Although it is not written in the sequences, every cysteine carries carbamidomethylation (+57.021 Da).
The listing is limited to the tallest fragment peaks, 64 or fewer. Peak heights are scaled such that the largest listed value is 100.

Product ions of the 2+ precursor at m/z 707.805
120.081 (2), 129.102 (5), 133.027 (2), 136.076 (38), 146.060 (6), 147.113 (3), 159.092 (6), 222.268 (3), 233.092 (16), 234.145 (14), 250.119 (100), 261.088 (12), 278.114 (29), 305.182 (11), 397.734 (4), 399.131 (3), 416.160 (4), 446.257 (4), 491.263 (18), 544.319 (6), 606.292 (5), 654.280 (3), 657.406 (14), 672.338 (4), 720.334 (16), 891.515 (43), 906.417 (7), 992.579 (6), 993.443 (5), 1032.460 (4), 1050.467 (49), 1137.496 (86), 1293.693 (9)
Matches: {"NYSGSWNDWASK": 0.99}
Molecular formula: C63H83N17O21; Theoretical neutral mass: 1413.5949 Da; Matched intensity: 77%; Cleavages seen: 10 of 11; Protein match: Thiosulfate sulfurtransferase, mitochondrial (LOC113500775, A0A7E5W9V7); Precursor neutral mass: 1413.595 Da; Order not fixed by the main ion series: N1-Y2
Peak identities:
250.12,a2
1137.50,y10
1050.47,y9
136.08,immonium Y
278.11,b2
491.26,y4
720.33,y6
234.15,y2
261.09,b2-NH3
305.18,y3
906.42,y7
159.09,immonium W
606.29,y5
993.44,y8
129.10,y1-H2O
416.16,internal-WND
1032.46,y9-H2O
147.11,y1

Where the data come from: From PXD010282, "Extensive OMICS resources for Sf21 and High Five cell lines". Organisms in this study: Spodoptera frugiperda and Trichoplusia ni. enzyme=trypsin. Note that fragments of known charge are reported as if singly charged.